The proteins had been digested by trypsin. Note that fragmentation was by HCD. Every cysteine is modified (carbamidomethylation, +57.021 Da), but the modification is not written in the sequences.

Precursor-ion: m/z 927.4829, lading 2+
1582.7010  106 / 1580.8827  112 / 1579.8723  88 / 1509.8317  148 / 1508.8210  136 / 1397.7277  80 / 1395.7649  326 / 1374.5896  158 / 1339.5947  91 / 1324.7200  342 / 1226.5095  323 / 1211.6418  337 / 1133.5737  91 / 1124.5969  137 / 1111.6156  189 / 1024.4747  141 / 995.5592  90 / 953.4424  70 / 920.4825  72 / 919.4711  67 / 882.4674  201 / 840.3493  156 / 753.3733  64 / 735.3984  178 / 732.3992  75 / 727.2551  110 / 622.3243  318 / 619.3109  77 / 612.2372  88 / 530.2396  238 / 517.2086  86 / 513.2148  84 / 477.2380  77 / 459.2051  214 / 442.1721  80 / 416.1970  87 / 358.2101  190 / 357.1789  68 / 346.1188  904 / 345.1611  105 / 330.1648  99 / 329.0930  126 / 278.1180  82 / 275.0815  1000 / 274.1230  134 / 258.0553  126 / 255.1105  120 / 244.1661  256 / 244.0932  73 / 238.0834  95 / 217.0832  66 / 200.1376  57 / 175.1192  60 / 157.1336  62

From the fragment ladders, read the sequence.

Precursor record: m/z 927.4829 | charge 2+ | neutral mass 1852.951 Da.

y series, C-terminal end first, starting from the mass of water plus a proton (19.018):
y2 244.1661: +225.1483 = a gap, perhaps K + P
y3 358.2101: +114.0440 = N
y5 622.3243: +264.1142 = a gap, perhaps T + Y
y6 735.3984: +113.0741 = L/I
y7 882.4674: +147.0690 = F
y8 995.5592: +113.0918 = L/I
y9 1124.5969: +129.0377 = E
y10 1211.6418: +87.0449 = S
y11 1324.7200: +113.0782 = L/I
y12 1395.7649: +71.0449 = A
y14 1579.8723: +184.1074 = a gap, perhaps A + L/I
Taking the last y ion from MH+ leaves 274.09 = a gap, perhaps C(+57.02) + N

Reading from the N-terminal end, the b series starts at a proton (1.007):
b2 275.0815: +274.0742 = a gap, perhaps C(+57.02) + N
b3 346.1188: +71.0373 = A
b4 459.2051: +113.0863 = L/I
b5 530.2396: +71.0345 = A

These singly charged ions give only part of the sequence: [gap 274.0742]ALALSELFL[gap 264.1142]N[gap 225.1483]. I and L are not distinguished.

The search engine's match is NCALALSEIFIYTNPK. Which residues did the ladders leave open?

NC[Carbamidomethyl] accounts for the 274.0742 gap (calc. 274.074).
YT accounts for the 264.1142 gap (calc. 264.111).
PK accounts for the 225.1483 gap (calc. 225.148).
Whole peptide: calculated 1852.939 Da, measured 1852.951.

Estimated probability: 0.99
What each peak is: 275.0815 is b2, 346.1188 is b3, 1324.7200 is y11, 1211.6418 is y10, 1395.7649 is y12, 622.3243 is y5, 244.1661 is y2, 530.2396 is b5, 459.2051 is b4, 882.4674 is y7, 358.2101 is y3, 735.3984 is y6, 1509.8317 is y13 iso1, 1124.5969 is y9, 1508.8210 is y13, 258.0553 is b2-NH3, 329.0930 is b3-NH3, 1580.8827 is y14 iso1, 345.1611 is internal-CAL, 330.1648 is internal-LSE, 995.5592 is y8, 1579.8723 is y14, 416.1970 is internal-CALA, 513.2148 is b5-NH3, 442.1721 is b4-NH3, 477.2380 is internal-SEIF, 217.0832 is internal-SE